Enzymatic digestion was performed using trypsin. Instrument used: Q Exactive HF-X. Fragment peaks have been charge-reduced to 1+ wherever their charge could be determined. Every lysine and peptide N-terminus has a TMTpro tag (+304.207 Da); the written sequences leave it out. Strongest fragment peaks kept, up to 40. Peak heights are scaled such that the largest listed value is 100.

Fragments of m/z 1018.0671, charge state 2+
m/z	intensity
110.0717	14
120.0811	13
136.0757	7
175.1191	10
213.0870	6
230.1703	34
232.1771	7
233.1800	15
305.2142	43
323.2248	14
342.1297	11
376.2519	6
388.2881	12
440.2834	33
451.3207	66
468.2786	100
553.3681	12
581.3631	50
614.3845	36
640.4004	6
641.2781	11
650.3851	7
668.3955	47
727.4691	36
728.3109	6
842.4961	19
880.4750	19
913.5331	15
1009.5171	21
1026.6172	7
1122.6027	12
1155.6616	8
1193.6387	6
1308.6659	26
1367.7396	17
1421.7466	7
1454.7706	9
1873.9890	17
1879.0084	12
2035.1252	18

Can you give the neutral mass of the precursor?
In daltons, 2034.120, from (m/z − 1.00728) × 2.

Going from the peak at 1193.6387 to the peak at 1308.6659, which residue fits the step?
The gap equals 115.0272 and corresponds to aspartate (D), which has a residue mass of 115.0269.

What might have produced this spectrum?
YISPDQ[Deamidated]LADLYK 0.99

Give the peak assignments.
468.2786 b(1)
451.3207 y(1)
581.3631 b(2)
668.3955 b(3)
305.2142 intact tag
614.3845 y(2)
727.4691 y(3)
440.2834 a(1)
1308.6659 b(9)
1009.5171 b(6)
880.4750 b(5)
842.4961 y(4)
2035.1252 precursor
1367.7396 y(9)
913.5331 y(5)
553.3681 a(2)
1122.6027 b(7)
641.2781 int. PDQ[Deamidated]LAD
342.1297 int. PDQ[Deamidated]
1454.7706 y(10)
1155.6616 y(7)
1026.6172 y(6)
136.0757 immonium Y
650.3851 b(3)-H2O
1421.7466 b(10)
640.4004 a(3)
1193.6387 b(8)
213.0870 int. PD

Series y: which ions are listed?
y1, y2, y3, y4, y5, y6, y7, y9 and y10.